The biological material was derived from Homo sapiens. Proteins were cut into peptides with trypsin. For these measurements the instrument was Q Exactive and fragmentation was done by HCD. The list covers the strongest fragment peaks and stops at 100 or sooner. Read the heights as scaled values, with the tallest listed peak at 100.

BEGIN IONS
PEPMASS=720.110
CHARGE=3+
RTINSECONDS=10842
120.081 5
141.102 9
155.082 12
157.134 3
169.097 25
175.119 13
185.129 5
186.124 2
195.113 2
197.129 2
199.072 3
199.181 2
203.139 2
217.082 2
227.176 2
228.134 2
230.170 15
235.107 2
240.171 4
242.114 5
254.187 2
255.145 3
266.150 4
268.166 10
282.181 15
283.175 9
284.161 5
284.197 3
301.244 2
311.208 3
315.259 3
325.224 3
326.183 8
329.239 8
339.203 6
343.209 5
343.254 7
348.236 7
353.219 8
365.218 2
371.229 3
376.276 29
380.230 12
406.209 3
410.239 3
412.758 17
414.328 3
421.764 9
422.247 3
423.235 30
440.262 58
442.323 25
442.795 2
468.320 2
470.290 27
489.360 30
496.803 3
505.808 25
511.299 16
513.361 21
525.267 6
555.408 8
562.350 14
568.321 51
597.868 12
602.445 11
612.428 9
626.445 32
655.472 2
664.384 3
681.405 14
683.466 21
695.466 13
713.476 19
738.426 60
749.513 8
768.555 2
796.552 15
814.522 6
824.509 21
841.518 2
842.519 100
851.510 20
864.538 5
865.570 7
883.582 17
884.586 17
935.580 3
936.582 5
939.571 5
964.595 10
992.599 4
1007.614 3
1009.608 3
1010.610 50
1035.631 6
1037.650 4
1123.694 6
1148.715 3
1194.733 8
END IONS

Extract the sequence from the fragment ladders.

The precursor ion (m/z 720.110, charge 3+) has a neutral mass of 2157.308 Da.

With water plus a proton (19.018) as the starting point, the y ladder from the C-terminus reads:
y1 175.119: +156.101 = R
y3 343.209: +168.090 = a gap that could be A + P
y4 440.262: +97.053 = P
y5 511.299: +71.037 = A
y6 568.321: +57.022 = G
y7 681.405: +113.084 = L/I
y8 738.426: +57.021 = G
y9 851.510: +113.084 = L/I
y10 964.595: +113.085 = L/I
y11 1035.631: +71.036 = A
y12 1148.715: +113.084 = L/I
What remains between the final y ion and the whole peptide (MH+)? 1009.60 = an unread stretch

b ladder from the N-terminus, baseline proton = 1.007:
b1 343.254: +342.247 = L/I with the terminal +229.16
b2 442.323: +99.069 = V
b3 513.361: +71.038 = A
b4 626.445: +113.084 = L/I
b5 713.476: +87.031 = S
b6 842.519: +129.043 = E
b7 939.571: +97.052 = P
b8 1010.610: +71.039 = A
b9 1123.694: +113.084 = L/I
b10 1194.733: +71.039 = A

Putting the steps together: [TMT6plex]-LVALSEPALALLGLGAP<gap 168.090>R. This is not a full sequence. L stands for leucine or isoleucine, which have the same mass.

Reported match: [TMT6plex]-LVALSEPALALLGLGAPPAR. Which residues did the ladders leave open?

168.090 = PA (calculated 168.090)
The peptide's calculated mass is 2157.309 Da.

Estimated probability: 99%
What each peak is: 175.119 is y1 | 343.209 is y3 | 440.262 is y4 | 511.299 is y5 | 568.321 is y6 | 681.405 is y7 | 738.426 is y8 | 851.510 is y9 | 964.595 is y10 | 1035.631 is y11 | 1148.715 is y12 | 343.254 is b1 | 442.323 is b2 | 513.361 is b3 | 626.445 is b4 | 713.476 is b5 | 842.519 is b6 | 939.571 is b7 | 1010.610 is b8 | 1123.694 is b9 | 1194.733 is b10 | 326.183 is y3-17 | 423.235 is y4-17 | 664.384 is y7-17 | 695.466 is b5-18 | 824.509 is b6-18 | 992.599 is b8-18 | 315.259 is a1 | 414.328 is a2 | 814.522 is a6 | 141.102 is int(PA-28) | 157.134 is int(AL-28) | 169.097 is int(PA) | 185.129 is int(AL) | 195.113 is int(PP) | 199.072 is int(SE-18) | 199.181 is int(LL-28) | 217.082 is int(SE) | 227.176 is int(LL) | 228.134 is int(GLG) | 266.150 is int(APP) | 282.181 is int(PAL) | 284.197 is int(VAL) | 339.203 is int(LGAP) | 353.219 is int(PALA) | 371.229 is int(VALS) | 230.170 is cleaved tag